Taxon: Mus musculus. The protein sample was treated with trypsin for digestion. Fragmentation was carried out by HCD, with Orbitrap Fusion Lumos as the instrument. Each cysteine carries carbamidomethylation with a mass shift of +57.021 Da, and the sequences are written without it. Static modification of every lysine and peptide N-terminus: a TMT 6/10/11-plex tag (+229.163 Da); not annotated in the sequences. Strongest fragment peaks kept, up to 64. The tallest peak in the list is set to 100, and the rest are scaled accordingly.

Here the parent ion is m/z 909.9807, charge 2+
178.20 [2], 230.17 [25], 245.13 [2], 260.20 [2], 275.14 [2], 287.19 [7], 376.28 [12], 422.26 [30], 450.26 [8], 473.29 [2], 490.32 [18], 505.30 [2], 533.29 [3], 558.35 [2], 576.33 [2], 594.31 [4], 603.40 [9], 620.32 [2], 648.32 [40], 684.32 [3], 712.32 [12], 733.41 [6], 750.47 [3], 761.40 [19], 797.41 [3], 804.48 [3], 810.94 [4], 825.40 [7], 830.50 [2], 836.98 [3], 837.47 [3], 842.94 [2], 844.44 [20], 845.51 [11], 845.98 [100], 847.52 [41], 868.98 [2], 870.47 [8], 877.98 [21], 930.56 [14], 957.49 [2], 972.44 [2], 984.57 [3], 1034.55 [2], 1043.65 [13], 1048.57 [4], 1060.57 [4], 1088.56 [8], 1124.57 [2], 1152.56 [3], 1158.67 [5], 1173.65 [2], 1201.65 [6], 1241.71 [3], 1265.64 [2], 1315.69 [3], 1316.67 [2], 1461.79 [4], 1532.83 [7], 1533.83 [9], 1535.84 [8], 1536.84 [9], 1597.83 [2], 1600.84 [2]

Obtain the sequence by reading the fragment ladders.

A neutral mass of 1817.947 Da follows from the precursor at m/z 909.9807 with charge 2+.

From the C-terminus, the y series, with water plus one proton (19.018) as its origin:
y1 376.28: +357.26 = K(+229.16)
y2 490.32: +114.04 = N
y3 603.40: +113.08 = L/I
y4 750.47: +147.07 = F
y5 847.52: +97.05 = P
Step from the final y ion to the whole peptide (MH+): 971.43 = a gap (residues unknown)

Here is the b series, read from the N-terminus and starting from a proton (1.007):
b1 287.19: +286.18 = G with the terminal +229.16
b2 450.26: +163.07 = Y
b4 712.32: +262.06 = maybe D + M(+15.99); order not shown
b5 825.40: +113.08 = L/I
b6 972.44: +147.04 = M(+15.99)

Sequence with mass gaps: GY<gap 262.06>LM[Oxidation]PFLNK. Any L could be I.

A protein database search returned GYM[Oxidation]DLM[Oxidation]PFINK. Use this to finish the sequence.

M[Oxidation]D weighs 262.062, for the gap of 262.06.
Peptide mass: 1817.946 Da (calculated).

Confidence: 99%
Fragment annotation: 230.17: intact tag, 287.19: b1, 376.28: y1, 422.26: a2, 450.26: b2, 473.29: y2-NH3, 490.32: y2, 533.29: b3-CH4SO, 603.40: y3, 648.32: b4-CH4SO, 684.32: a4, 712.32: b4, 750.47: y4, 761.40: b5-CH4SO, 797.41: a5, 825.40: b5, 830.50: y5-NH3, 847.52: y5, 877.98: prec-CH4SO(2+), 930.56: y6-CH4SO, 972.44: b6, 1043.65: y7-CH4SO, 1152.56: b8-CH4SO, 1158.67: y8-CH4SO, 1265.64: b9-CH4SO